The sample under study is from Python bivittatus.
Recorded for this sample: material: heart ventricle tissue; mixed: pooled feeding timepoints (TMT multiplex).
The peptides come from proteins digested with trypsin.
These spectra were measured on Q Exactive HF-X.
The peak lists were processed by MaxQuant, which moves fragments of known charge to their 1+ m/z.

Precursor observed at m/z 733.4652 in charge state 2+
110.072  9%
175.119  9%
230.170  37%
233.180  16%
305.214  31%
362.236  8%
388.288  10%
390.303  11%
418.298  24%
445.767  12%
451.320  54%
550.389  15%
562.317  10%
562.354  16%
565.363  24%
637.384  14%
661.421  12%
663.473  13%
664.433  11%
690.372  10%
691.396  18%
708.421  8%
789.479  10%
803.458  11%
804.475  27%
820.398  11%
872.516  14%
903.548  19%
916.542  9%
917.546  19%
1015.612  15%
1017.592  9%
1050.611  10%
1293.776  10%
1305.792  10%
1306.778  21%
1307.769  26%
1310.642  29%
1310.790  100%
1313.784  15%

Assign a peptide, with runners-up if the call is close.
1. (+304.21)-GAEQLLVK(+304.21) (confidence 99%)

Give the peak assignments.
451.320 -> y1 +K(+304.21); 550.389 -> y2 +V; 663.473 -> y3 +L; 362.236 -> b1 +(+304.21)-G; 562.317 -> b3 +AE; 690.372 -> b4 +Q; 803.458 -> b5 +L; 916.542 -> b6 +L; 1015.612 -> b7 +V; 305.214 -> cleaved tag

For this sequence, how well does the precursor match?
m/z calculated: 733.4653. Resulting error: -0.2 ppm.